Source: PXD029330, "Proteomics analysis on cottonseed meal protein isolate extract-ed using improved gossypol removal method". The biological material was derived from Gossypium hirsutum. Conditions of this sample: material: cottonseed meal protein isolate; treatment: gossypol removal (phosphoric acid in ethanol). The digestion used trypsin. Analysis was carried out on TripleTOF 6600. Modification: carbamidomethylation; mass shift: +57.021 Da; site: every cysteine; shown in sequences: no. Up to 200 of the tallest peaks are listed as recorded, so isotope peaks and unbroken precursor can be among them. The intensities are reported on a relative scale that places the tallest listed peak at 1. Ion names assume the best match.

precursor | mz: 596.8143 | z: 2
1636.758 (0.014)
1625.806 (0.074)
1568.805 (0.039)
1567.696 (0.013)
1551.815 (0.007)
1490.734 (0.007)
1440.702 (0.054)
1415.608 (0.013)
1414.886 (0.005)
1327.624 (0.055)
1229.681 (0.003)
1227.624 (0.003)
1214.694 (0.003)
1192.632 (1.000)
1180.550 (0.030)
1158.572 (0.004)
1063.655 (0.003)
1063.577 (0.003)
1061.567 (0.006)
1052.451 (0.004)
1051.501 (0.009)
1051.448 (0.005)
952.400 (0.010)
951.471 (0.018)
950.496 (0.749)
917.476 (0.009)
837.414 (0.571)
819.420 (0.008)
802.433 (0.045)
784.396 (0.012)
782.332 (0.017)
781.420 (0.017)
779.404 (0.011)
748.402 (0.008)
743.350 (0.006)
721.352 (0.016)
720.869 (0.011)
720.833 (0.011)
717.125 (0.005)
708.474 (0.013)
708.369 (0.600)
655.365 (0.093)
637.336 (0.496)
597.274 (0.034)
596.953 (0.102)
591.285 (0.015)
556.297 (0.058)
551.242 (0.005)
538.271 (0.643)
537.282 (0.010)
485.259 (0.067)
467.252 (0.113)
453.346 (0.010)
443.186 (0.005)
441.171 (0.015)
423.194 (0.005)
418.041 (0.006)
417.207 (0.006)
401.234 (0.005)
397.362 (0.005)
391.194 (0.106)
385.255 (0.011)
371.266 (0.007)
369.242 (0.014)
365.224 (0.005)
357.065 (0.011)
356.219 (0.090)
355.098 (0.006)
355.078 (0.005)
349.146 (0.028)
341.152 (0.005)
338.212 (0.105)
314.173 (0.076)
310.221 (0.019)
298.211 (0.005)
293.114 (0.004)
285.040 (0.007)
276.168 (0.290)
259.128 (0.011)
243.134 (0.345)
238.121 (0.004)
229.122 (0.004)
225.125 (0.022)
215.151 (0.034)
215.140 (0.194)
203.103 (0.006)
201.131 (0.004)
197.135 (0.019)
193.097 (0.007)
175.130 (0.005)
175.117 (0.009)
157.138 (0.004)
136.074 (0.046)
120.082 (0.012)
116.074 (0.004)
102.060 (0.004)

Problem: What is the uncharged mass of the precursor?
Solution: The expression (m/z − 1.00728) × 2 evaluates to 1191.614 Da.

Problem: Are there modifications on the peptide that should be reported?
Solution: Reportable modification: yes; deamidation on N8.

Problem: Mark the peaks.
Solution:
175.117 y1
276.168 y2
391.194 y3
538.271 y4
637.336 y5
708.369 y6
837.414 y7
950.496 y8
1063.577 y9
243.134 b2
356.219 b3
485.259 b4
556.297 b5
655.365 b6
802.433 b7
917.476 b8
225.125 b2-H2O
338.212 b3-H2O
467.252 b4-H2O
215.140 a2
314.173 int(LEA)
120.082 imm. F

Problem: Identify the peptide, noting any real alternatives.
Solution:
1. EILEAVFN[Deamidated]TR [confident, 99%]

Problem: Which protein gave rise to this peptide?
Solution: Vicilin GC72-A (P09799), residues 327 to 336 (not unique: other genes encoding it, 4).

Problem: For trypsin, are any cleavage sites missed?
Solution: Count: 0.

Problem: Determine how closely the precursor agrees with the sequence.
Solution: Error +0.4 ppm vs. calculated m/z 596.8141.

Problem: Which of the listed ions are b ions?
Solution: b2, b3, b4, b5, b6, b7 and b8.